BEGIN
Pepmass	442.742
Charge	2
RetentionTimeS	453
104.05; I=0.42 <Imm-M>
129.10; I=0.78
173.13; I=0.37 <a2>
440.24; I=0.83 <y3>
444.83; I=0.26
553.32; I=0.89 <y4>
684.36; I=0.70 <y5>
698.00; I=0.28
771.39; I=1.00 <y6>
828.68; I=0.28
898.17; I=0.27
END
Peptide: LSMIHQR - firm
PTMs: none
Monoisotopic mass: 883.4698 Da
Intensity explained: 69%
Backbone bonds with an ion: 4 of 6
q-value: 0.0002
Source protein: Type IV pilus twitching motility protein PilT (CPZ25_011020, A0A4P9C8L1)
Protein positions: 170-176
Taxon: Eubacterium maltosivorans
Order taken from the database: H5-R7

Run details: Taxonomy: Eubacterium maltosivorans. Eubacterium maltosivorans, a human gut bacterium, was grown on different quaternary amines (carnitine, choline, betaine) and a further condition to identify proteins such as trimethylamine methyltransferases and bacterial microcompartment proteins involved in their degradation. Each condition was done in two biological replicates and analysed by shotgun proteomics. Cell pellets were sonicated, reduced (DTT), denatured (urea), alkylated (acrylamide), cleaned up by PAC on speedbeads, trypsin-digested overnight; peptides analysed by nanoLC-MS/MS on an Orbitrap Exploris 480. Conditions of this sample: material: cells; medium: basal medium with 2.5 g/L peptone and 2.5 g/L yeast extract; time: late exponential phase. Enzymatic digestion was performed using trypsin. MS instrument: Orbitrap Exploris 480 | fragmentation: HCD.